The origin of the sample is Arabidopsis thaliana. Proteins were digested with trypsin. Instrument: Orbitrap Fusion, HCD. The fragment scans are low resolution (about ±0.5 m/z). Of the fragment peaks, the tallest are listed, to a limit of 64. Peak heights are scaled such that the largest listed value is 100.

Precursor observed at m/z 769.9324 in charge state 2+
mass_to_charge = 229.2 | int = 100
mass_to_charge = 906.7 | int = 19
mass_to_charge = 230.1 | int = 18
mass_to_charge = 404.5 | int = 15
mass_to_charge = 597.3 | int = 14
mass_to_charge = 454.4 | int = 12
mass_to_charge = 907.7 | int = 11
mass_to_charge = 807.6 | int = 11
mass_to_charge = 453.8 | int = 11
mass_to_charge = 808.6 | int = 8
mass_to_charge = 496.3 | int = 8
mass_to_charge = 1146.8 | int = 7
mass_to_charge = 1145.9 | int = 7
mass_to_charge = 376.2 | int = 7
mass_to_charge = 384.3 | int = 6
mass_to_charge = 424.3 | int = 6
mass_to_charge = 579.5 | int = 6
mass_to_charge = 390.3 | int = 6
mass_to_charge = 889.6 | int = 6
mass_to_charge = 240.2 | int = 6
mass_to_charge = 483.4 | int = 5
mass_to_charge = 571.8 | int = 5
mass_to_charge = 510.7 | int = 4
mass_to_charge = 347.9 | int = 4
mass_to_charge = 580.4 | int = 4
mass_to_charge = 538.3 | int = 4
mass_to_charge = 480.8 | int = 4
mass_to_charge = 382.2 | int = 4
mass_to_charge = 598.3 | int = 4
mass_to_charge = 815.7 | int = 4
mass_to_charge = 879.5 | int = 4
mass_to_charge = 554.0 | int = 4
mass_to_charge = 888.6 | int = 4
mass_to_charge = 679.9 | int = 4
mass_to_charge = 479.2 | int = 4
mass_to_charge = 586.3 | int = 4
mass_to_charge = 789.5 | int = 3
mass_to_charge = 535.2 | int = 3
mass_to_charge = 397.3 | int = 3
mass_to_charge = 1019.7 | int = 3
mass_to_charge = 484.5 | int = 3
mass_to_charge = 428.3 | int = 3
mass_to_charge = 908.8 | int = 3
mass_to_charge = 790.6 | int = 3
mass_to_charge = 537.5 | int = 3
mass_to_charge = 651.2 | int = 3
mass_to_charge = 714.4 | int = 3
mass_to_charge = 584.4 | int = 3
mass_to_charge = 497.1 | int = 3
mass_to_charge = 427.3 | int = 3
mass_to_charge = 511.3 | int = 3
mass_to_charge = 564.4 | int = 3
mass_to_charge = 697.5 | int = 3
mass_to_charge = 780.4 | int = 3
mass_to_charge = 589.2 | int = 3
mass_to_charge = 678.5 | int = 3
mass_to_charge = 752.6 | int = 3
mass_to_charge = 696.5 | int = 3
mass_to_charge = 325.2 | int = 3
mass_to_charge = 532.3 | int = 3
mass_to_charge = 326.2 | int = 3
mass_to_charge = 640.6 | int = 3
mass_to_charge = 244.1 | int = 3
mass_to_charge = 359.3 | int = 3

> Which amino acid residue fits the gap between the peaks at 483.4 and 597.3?
The interval measures 113.9 and matches asparagine (N), residue mass 114.0.

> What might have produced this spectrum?
#1 TPNAVNPLVLGSFPL, 99%

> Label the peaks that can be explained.
m/z 229.2: y2
m/z 376.2: y3
m/z 384.3: b4
m/z 483.4: b5
m/z 579.5: b6-18
m/z 597.3: b6
m/z 598.3: b6 13C
m/z 714.4: y7-18
m/z 789.5: b8-18
m/z 807.6: b8
m/z 888.6: b9-18
m/z 889.6: b9-17
m/z 906.7: b9
m/z 907.7: b9 13C
m/z 1019.7: b10
m/z 1146.8: b12-17

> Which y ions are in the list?
y2 and y3.

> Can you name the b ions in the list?
b4, b5, b6, b8, b9 and b10.